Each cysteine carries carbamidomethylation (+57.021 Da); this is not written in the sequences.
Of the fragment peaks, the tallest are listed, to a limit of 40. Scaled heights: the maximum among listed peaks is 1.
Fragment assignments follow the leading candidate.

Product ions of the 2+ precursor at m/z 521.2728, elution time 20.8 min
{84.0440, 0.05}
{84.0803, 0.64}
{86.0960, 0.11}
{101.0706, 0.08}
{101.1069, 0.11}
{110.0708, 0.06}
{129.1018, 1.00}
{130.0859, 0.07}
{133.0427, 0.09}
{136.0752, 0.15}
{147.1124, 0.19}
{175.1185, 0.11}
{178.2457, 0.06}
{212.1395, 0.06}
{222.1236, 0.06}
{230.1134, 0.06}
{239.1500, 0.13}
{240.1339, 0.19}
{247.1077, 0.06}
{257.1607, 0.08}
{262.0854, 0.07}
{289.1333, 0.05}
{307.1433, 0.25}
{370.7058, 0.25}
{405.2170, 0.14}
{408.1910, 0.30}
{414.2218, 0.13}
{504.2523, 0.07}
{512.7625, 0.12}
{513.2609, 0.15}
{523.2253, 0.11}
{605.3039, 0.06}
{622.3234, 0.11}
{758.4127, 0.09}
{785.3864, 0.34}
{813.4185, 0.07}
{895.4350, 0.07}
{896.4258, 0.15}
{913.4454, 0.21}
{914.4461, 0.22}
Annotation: [(147.11, "y1"), (307.14, "y2"), (408.19, "y3"), (622.32, "y5"), (785.39, "y6"), (913.45, "y7"), (257.16, "b2"), (895.44, "b7"), (129.10, "y1-H2O"), (130.09, "y1-NH3"), (289.13, "y2-H2O"), (896.43, "y7-NH3"), (239.15, "b2-H2O"), (240.13, "b2-NH3"), (101.11, "a1"), (512.76, "precursor-NH3^2"), (262.09, "int. TC"), (84.04, "Q-NH3 immonium"), (84.08, "K-NH3 immonium"), (86.10, "L/I immonium"), (101.07, "Q immonium"), (133.04, "C(cam) immonium"), (136.08, "Y immonium"), (513.26, "precursor-NH3^2 isotope"), (914.45, "y7 isotope")]
Best match: KQYTLTCK
ID confidence: 0.99
Lower-ranked matches: -
Mods: only the fixed ones | Chemical formula: C45H76N12O14S | Precursor mass error: -1.4 ppm | Explained intensity: 78% | Measured neutral mass: 1040.531 Da | Stretches of unproven order: T4-L5

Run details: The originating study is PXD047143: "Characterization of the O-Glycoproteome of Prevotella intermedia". Sample organism: Prevotella intermedia ATCC 25611 = DSM 20706. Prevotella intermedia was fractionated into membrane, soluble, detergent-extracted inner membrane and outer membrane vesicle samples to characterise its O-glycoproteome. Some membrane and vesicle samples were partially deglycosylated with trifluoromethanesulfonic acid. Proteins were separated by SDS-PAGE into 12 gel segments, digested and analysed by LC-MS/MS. Recorded for this sample: strain: ATCC 25611. The protease used was trypsin. Measured on Orbitrap Fusion Lumos.